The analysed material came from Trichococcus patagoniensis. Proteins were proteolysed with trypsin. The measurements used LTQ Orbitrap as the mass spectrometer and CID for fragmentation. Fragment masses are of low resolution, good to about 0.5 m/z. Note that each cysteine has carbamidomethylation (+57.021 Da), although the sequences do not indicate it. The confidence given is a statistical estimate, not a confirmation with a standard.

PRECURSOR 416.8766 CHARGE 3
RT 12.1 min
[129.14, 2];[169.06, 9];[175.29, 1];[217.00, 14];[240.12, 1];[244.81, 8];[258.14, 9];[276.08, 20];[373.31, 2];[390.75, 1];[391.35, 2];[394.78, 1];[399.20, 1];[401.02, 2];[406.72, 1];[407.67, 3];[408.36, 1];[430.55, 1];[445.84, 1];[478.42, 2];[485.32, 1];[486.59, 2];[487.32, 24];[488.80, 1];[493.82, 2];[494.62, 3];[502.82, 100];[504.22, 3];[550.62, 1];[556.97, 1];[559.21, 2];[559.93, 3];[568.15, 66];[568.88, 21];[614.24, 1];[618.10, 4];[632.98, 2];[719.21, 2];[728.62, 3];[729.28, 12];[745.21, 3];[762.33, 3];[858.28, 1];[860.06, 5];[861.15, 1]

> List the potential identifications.
IMNKEEIDEK [secure]

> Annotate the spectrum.
276.08 y(2) +EK | 504.22 y(4) +ID | 762.33 y(6) +EE | 502.82 y(8)^2 +NK | 568.15 y(9)^2 +M | 745.21 b(6) | 258.14 y(2)-18 | 493.82 y(8)-18^2 | 559.21 y(9)-18^2 | 217.00 a(2) | 487.32 b(4) or b(8)^2

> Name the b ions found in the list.
b6.

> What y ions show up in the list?
y2, y4, y6, y8 and y9.

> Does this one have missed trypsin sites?
1 missed, following K4.

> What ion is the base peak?
At m/z 502.82: y(8)^2, corresponding to the last 8 residues (NKEEIDEK), charge 2+.